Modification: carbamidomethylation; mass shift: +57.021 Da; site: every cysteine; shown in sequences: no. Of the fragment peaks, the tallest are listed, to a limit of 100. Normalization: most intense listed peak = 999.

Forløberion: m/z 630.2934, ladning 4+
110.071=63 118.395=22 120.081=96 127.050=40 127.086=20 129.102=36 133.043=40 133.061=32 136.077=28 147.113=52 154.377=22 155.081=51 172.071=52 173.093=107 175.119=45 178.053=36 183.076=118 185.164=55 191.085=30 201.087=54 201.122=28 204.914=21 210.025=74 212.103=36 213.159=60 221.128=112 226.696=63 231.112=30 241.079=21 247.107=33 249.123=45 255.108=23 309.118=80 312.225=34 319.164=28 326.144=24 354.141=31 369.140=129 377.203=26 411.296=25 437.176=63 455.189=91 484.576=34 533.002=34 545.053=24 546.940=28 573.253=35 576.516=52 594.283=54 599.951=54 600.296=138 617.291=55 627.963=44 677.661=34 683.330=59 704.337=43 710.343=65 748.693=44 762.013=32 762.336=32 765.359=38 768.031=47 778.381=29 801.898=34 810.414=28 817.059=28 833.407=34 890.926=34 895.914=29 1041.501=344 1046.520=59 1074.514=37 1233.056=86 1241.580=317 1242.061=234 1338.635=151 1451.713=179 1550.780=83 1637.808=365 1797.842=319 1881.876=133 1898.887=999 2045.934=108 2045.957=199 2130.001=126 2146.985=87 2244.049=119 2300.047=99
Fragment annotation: 147.113 (y(1) +K) | 377.203 (y(3) +TE) | 765.359 (y(6) +NHH) | 1338.635 (y(11)) | 1451.713 (y(12) +L) | 484.576 (y(12)^3+) | 1550.780 (y(13) +V) | 1637.808 (y(14) +S) | 1797.842 (y(15) +C) | 599.951 (y(15)^3+) | 1898.887 (y(16) +T) | 2045.957 (y(17) +F) | 201.087 (b(2) +EA) | 129.102 (y(1)-H2O) | 249.123 (y(4)-NH3^2+) | 1881.876 (y(16)-NH3) | 2300.047 (y(20)-H2O) | 183.076 (b(2)-H2O) | 354.141 (b(4)-H2O) | 455.189 (b(5)-H2O) | 173.093 (a(2)) | 172.071 (int(GN)) | 185.164 (int(VL-CO)) | 213.159 (int(VL)) | 110.071 (imm. H) | 120.081 (imm. F) | 133.043 (imm. C(cam))
Top hit: EAGNTFTCSVLHEGLHNHHTEK
Probability correct: 0.99
Modifications: only the fixed ones
Molecular formula: C106H160N34O36S
Theoretical neutral mass: 2517.1455 Da
Intensity explained: 49%
Cleavages seen: 11 of 21
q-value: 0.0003
Measured neutral mass: 2517.144 Da
Residues whose order the peaks leave open: E1-A2, G3-T5, H12-H16, N17-H19, T20-E21

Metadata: The sample under study is from Homo sapiens. Conditions of this sample: material: cell lysate immunoprecipitate; genotype: USP20-Flag overexpression; treatment: control IgG pull-down. Digest: trypsin. What were the spectra measured on? Orbitrap Exploris 480. Note that fragments of known charge are reported as if singly charged.